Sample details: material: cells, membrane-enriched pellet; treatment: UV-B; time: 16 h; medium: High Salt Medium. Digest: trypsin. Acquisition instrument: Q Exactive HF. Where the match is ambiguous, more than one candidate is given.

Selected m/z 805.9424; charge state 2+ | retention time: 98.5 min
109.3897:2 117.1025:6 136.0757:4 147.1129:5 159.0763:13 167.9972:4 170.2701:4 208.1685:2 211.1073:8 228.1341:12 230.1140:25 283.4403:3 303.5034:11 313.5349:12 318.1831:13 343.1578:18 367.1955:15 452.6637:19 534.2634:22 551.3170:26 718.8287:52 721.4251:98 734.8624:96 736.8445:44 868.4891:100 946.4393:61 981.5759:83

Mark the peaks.
y(8) 868.4891
y(7) 721.4251
y(9) 981.5759
y(5) 551.3170
b(3) 230.1140
y(3) 367.1955
IFG internal 318.1831
b(2) 159.0763
y(1) 147.1129
imm(Y) 136.0757

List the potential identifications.
TGAATDIIFGLALGYK (very high)

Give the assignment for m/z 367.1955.
The signal at m/z 367.1955 corresponds to y(3), namely the last 3 residues (GYK), charge 1+.

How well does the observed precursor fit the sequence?
Error in ppm: -0.8 (calculated m/z 805.9431).

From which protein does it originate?
H(+)-exporting diphosphatase (CHLRE_09g394436v5, A8J0B0), residues 431 to 446; number of other genes with the same peptide: 1.

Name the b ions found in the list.
b2 and b3.